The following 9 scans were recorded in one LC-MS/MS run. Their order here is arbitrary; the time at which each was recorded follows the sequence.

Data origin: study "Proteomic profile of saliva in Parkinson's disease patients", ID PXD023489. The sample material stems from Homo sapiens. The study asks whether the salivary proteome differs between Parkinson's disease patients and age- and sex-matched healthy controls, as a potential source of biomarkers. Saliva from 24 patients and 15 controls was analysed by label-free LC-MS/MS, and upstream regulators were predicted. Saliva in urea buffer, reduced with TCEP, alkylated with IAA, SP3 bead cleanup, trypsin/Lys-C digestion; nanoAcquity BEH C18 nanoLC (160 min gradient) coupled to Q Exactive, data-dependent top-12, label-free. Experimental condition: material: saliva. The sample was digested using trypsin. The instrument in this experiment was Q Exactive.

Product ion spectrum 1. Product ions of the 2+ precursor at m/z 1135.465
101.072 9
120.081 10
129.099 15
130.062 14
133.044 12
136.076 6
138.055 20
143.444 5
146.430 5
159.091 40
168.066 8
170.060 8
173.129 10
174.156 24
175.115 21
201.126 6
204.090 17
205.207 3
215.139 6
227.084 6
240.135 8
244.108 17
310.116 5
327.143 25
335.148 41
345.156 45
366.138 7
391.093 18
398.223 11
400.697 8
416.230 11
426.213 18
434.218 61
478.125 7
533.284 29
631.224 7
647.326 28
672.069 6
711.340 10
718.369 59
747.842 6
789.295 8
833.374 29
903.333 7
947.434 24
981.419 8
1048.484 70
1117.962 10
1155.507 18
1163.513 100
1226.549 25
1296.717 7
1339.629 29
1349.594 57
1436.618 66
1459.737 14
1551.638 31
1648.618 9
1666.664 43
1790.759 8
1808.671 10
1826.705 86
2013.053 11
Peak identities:
335.15,y2
434.22,y3
533.28,y4
647.33,y5
718.37,y6
947.43,y8
1048.48,y9
1163.51,y10
1349.59,y11
1436.62,y12
1551.64,y13
1666.66,y14
1826.71,y15
244.11,b2
345.16,b3
1808.67,y15-18
327.14,b3-18
426.21,b4-18
903.33,b8-18
391.09,int(C(cam)DD)
478.13,int(C(cam)DDS)
133.04,imm C(cam)
159.09,imm W
Top hit: WGTVC(cam)DDSWDTNDANVVC(cam)R
Confidence: 99%
RT (min): 93.1

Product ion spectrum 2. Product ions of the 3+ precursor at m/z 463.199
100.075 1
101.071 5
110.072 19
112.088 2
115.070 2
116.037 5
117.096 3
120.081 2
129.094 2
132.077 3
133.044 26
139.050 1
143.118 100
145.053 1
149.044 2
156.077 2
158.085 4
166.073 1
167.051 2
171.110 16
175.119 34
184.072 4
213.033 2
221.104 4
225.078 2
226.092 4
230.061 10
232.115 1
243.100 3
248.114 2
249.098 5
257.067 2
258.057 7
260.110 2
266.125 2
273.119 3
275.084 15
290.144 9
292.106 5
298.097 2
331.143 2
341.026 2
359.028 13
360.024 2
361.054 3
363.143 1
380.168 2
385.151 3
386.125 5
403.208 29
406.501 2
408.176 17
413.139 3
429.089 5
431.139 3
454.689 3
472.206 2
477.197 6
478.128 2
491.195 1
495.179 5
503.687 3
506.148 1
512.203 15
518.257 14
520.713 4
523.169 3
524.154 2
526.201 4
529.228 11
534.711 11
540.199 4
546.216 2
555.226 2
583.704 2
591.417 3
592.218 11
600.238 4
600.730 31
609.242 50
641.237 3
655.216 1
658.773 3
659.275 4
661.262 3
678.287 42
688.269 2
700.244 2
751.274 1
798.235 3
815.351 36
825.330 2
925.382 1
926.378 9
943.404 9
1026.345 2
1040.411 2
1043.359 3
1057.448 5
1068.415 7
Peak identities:
175.12,y1
290.14,y2
518.26,y4
678.29,y5
815.35,y6
408.18,y6^2
943.40,y7
472.21,y7^2
1057.45,y8
529.23,y8^2
609.24,y9^2
658.77,y10^2
171.11,b2
331.14,b3
273.12,y2-17
661.26,y5-17
926.38,y7-17
520.71,y8-17^2
600.24,y9-18^2
600.73,y9-17^2
143.12,a2
266.13,int(QH)
298.10,int(HC(cam))
380.17,int(NQH)
540.20,int(C(cam)NQH)
101.07,imm Q
110.07,imm H
112.09,imm R-17
133.04,imm C(cam)
659.28,y10^2 iso1
Top hit: AVC(cam)NQHC(cam)DIDR
Confidence: 99%
RT (min): 16.8

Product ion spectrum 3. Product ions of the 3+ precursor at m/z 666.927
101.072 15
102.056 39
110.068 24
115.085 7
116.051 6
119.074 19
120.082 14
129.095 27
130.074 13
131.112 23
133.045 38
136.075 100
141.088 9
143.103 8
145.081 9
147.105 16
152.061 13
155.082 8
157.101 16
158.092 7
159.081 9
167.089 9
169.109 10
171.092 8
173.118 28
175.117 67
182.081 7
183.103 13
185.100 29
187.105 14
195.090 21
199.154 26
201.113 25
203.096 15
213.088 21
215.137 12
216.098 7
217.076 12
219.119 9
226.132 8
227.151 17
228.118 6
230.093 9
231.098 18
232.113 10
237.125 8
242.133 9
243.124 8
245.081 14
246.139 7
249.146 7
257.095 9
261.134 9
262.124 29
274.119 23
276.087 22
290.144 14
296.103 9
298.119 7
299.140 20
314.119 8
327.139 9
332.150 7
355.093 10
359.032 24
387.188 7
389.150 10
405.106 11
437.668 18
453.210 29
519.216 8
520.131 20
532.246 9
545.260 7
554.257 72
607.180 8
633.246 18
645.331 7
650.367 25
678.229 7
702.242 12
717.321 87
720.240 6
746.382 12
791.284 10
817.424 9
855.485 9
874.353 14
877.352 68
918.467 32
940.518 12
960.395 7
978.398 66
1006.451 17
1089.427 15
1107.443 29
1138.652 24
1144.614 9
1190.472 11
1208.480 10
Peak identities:
175.12,y1
290.14,y2
453.21,y3
554.26,y4
717.32,y5
877.35,y6
978.40,y7
1107.44,y8
1208.48,y9
274.12,b2
389.15,b3
720.24,b6
791.28,b7
158.09,y1-17
960.40,y7-18
1089.43,y8-18
1190.47,y9-18
702.24,b6-18
405.11,int(C(cam)DE)
520.13,int(C(cam)DED)
102.06,imm E
136.08,imm Y
Top hit: IC(cam)DEDSATETC(cam)YTYDR
Confidence: 99%
RT (min): 48.1

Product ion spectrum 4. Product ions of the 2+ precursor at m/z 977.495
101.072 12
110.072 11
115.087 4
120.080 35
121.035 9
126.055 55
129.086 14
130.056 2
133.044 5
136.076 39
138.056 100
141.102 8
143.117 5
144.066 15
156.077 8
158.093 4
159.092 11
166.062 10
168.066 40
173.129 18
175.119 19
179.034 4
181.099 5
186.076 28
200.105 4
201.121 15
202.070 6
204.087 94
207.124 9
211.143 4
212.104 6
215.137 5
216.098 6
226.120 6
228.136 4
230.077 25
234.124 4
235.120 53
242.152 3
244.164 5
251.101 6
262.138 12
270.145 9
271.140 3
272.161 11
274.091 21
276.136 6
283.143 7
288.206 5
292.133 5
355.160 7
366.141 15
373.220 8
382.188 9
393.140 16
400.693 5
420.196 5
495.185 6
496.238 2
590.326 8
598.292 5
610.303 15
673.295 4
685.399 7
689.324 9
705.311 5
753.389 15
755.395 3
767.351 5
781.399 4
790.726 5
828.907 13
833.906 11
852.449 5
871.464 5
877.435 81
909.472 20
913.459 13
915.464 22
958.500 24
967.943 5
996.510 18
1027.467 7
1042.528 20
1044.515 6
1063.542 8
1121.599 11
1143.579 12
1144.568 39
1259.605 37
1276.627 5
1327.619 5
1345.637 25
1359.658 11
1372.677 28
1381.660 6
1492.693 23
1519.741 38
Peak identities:
175.12,y1
373.22,y3
685.40,y6
871.46,y8
958.50,y9
1144.57,y10
1259.61,y11
1372.68,y12
1519.74,y13
828.91,y14^2
877.44,y15^2
201.12,b2
996.51,b8
158.09,y1-17
173.13,a2
382.19,int(PHF)
101.07,imm Q
110.07,imm H
120.08,imm F
159.09,imm W
Top hit: TVPHFLDWSGEALQPTR
Confidence: 99%
RT (min): 133.5

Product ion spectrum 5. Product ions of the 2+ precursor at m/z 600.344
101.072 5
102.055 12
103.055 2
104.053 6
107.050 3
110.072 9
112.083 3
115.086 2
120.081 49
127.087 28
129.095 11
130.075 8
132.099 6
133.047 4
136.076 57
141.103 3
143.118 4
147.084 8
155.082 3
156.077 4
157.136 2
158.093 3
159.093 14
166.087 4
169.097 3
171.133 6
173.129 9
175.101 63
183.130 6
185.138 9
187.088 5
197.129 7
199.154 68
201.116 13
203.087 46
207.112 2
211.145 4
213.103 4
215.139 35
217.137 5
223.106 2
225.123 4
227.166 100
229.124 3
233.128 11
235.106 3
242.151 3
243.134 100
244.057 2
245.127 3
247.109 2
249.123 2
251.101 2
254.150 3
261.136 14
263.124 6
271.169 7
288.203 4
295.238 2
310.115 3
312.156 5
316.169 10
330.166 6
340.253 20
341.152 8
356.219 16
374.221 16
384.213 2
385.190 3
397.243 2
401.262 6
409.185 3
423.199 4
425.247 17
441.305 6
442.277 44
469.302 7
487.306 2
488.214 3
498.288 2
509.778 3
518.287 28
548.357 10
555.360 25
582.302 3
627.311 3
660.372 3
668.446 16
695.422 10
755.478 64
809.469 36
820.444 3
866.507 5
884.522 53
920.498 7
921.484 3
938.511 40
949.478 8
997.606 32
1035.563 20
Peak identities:
288.20,y2
442.28,y4
555.36,y5
668.45,y6
755.48,y7
884.52,y8
997.61,y9
203.09,b2
316.17,b3
158.09,y1-17
425.25,y4-17
866.51,y8-18
312.16,int(LES-18)
330.17,int(LES)
102.06,imm E
104.05,imm M
Top hit: AMLESLLPGIR
Confidence: 99%
RT (min): 131.5

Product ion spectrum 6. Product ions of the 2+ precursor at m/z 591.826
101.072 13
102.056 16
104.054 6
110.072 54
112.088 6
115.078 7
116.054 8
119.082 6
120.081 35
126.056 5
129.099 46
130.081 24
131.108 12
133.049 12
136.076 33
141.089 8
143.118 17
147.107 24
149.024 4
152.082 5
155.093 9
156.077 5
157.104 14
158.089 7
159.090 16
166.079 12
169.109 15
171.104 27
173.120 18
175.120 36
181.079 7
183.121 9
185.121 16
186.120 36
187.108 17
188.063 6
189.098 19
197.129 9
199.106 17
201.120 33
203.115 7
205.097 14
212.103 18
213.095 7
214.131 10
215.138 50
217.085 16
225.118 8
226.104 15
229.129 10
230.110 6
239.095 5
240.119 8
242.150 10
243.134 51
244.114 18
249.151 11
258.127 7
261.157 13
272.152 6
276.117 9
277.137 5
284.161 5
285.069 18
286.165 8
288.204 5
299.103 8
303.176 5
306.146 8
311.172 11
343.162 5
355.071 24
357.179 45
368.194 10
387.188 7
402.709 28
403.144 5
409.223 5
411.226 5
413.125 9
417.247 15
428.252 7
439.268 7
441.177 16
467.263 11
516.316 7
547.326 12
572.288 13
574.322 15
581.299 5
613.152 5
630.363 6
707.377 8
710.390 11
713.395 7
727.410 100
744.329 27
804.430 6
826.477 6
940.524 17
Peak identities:
261.16,y2
417.25,y4
516.32,y5
630.36,y6
727.41,y7
826.48,y8
940.52,y9
243.13,b2
357.18,b3
710.39,y7-17
215.14,a2
311.17,int(NVP)
343.16,int(ENV)
368.19,int(PNVG)
467.26,int(PNVGV)
102.06,imm E
Top hit: LENVPNVGVNK
Confidence: 99%
RT (min): 51.1

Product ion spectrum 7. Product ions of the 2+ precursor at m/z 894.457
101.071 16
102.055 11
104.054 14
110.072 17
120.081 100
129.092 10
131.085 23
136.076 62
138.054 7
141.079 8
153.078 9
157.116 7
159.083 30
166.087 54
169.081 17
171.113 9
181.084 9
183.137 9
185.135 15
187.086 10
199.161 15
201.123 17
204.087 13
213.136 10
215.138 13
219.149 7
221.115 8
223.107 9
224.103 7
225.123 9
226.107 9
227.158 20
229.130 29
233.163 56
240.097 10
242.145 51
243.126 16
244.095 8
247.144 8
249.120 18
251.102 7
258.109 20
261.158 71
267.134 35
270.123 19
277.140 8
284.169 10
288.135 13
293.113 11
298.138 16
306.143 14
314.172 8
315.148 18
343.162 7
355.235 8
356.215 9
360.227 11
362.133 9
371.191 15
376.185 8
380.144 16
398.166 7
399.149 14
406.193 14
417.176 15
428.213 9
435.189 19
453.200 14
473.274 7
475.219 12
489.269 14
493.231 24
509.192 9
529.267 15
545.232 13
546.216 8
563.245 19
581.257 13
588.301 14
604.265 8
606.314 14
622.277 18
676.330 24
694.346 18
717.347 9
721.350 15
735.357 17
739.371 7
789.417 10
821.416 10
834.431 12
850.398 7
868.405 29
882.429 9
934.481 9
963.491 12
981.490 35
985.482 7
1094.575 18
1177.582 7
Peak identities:
166.09,y1
267.13,y2
453.20,y4
581.26,y5
694.35,y6
261.16,b2
360.23,b3
489.27,b4
739.37,b6
868.41,b7
981.49,b8
1094.58,b9
249.12,y2-18
306.14,y3-18
435.19,y4-18
563.25,y5-18
676.33,y6-18
789.42,y7-18
721.35,b6-18
850.40,b7-18
963.49,b8-18
233.16,a2
219.15,int(FV-28)
223.11,int(SY-28)
240.10,int(QE-18)
247.14,int(FV)
251.10,int(SY)
258.11,int(QE)
293.11,int(YE)
355.24,int(ILQ)
356.22,int(ELI)
362.13,int(ESY-18)
371.19,int(LQE)
376.19,int(FVE)
380.14,int(ESY)
428.21,int(LQEG)
493.23,int(SYEL)
509.19,int(ESYE)
101.07,imm Q
102.06,imm E
120.08,imm F
136.08,imm Y
Top hit: LFVESYELILQEGTF
Confidence: 99%
RT (min): 171.7

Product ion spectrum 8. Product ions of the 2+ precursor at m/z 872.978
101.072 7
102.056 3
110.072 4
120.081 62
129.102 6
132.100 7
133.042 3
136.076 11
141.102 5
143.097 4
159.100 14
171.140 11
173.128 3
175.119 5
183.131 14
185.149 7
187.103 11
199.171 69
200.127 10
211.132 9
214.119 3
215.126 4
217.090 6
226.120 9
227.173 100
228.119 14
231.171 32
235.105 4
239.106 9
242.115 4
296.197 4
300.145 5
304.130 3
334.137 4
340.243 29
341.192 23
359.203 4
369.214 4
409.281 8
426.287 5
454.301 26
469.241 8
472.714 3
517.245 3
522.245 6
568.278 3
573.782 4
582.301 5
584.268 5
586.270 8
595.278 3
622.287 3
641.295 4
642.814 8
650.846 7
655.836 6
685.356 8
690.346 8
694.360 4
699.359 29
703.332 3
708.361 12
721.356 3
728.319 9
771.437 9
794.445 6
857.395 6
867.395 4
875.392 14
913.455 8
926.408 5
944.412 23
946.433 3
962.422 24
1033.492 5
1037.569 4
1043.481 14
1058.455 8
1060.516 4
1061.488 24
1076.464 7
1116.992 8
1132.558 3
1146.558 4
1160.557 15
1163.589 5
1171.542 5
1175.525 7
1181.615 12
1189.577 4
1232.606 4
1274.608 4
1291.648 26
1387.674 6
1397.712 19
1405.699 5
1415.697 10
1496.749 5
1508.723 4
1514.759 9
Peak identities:
132.10,y1
231.17,y2
1291.65,y12
1405.70,y13
227.17,b2
454.30,b4
794.45,b7
1037.57,b9
1181.62,b11
1415.70,b13
708.36,b13^2
1514.76,b14
1274.61,y12-17
1387.67,y13-18
694.36,y13-18^2
1163.59,b11-18
582.30,b11-18^2
655.84,b12-18^2
1397.71,b13-18
699.36,b13-18^2
1496.75,b14-18
469.24,int(PQDK)
584.27,int(PQDKD)
101.07,imm Q
120.08,imm F
Top hit: ILLNPQDKDGSFSVVI
Confidence: 99%
RT (min): 131.9

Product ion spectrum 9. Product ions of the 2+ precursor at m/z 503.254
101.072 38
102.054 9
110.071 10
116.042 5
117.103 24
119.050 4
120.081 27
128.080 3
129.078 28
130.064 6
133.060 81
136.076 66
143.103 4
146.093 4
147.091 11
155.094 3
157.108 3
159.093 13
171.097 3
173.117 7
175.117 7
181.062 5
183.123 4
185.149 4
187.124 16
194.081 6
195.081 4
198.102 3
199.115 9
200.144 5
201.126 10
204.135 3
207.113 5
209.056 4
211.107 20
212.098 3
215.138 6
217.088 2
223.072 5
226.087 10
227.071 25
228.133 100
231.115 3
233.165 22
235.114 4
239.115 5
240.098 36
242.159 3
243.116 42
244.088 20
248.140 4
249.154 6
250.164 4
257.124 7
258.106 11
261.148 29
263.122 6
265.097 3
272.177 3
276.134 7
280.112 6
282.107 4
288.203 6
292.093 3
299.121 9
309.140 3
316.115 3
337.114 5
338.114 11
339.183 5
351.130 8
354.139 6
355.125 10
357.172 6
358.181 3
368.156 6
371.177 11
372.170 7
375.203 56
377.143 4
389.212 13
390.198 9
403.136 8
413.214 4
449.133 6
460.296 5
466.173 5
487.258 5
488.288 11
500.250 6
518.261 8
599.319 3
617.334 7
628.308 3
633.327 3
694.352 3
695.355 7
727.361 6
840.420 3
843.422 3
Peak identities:
133.06,y1
228.13,b2
375.20,b3
488.29,b4
617.33,b5
211.11,b2-17
358.18,b3-17
599.32,b5-18
518.26,int(QFLE)
101.07,imm Q
102.05,imm E
120.08,imm F
Top hit: VQFLEQQN
Confidence: 90%
RT (min): 62.5